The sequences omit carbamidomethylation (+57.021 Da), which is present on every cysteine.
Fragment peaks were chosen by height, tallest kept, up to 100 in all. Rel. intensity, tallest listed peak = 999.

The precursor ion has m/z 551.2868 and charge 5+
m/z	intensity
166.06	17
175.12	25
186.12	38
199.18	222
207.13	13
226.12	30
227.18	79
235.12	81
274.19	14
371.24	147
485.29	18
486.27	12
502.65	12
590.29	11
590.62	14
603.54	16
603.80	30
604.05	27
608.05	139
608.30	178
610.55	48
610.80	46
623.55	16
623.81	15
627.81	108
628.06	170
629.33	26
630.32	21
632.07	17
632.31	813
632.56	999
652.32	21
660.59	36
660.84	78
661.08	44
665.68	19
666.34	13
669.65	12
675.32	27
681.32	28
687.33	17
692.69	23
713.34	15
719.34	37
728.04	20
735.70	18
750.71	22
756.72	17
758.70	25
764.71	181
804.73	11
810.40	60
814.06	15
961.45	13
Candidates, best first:
  LLPHSEYSRPNRVPFNSQGSN[Deamidated]PVR | uncertain
  LLPHSEYSRPNRVPFN[Deamidated]SQGSNPVR | outside chance
  LLPHSEYSRPN[Deamidated]RVPFNSQGSNPVR | outside chance
  LLPHSEYSRPNRVPFNSQ[Deamidated]GSNPVR | outside chance
Too few site-determining ions to place the modification firmly.
Source protein: WD repeat-containing protein 20 (WDR20, Q8TBZ3)
Organism: Homo sapiens
Precursor neutral mass: 2751.398 Da
Assignments (best match): 199.18 (a2) | 764.71 (y20+++) | 371.24 (y3) | 227.18 (b2) | 810.40 (y21+++) | 186.12 (y3++) | 175.12 (y1) | 692.69 (y18+++) | 630.32 (y6) | 665.68 (b17+++) | 735.70 (y19+++) | 274.19 (y2) | 486.27 (y4)

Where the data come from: Derived from Homo sapiens. enzyme=trypsin. Fragmented by HCD.